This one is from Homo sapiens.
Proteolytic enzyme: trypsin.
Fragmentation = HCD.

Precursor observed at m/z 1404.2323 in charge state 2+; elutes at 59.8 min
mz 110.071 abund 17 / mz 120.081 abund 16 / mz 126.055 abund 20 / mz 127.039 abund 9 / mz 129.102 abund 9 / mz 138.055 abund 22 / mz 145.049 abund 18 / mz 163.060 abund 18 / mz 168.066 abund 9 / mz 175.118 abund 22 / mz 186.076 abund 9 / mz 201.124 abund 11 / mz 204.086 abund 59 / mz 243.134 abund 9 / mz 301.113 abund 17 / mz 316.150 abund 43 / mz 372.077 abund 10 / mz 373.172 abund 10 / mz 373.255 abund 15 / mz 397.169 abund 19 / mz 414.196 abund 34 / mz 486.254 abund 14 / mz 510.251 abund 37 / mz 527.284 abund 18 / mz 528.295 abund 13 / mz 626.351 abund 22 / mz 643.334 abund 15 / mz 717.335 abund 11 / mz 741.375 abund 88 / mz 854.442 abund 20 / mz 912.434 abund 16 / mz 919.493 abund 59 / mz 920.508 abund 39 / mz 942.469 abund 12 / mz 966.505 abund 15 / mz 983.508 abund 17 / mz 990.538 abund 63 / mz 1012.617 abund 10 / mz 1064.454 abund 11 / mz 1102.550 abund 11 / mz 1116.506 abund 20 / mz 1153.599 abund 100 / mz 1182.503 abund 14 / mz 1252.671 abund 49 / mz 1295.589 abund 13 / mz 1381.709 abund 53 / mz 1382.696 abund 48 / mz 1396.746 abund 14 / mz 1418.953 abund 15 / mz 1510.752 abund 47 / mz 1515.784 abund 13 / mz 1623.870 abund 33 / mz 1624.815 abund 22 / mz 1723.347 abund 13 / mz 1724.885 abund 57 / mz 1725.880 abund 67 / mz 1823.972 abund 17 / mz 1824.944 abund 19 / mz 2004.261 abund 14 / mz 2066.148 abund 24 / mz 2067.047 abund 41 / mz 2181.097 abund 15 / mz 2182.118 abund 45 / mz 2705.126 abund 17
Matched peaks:
175.12: y1
373.26: y3
919.49: y8
990.54: y9
1153.60: y10
1252.67: y11
1381.71: y12
1510.75: y13
1724.89: y15
1823.97: y16
2181.10: y19
854.44: y15-NH3 2+
397.17: b4-H2O
510.25: b5-H2O
316.15: internal SDI
120.08: immonium F
1725.88: y15 iso1
ID: (+42.01)-GSDIIVDLEVTLEEVYAGNFVEVVR
Probability correct: 90%
Chemical formula: C126H199N29O43; Precursor mass error: +8.0 ppm; Bond coverage: 11 of 24; Protein: DnaJ homolog subfamily B member 11 (DNAJB11, Q9UBS4); Taxon: Homo sapiens; Precursor neutral mass: 2806.450 Da; Stretches of unproven order: G1-V6, D7-E9, T11-L12, G18-E22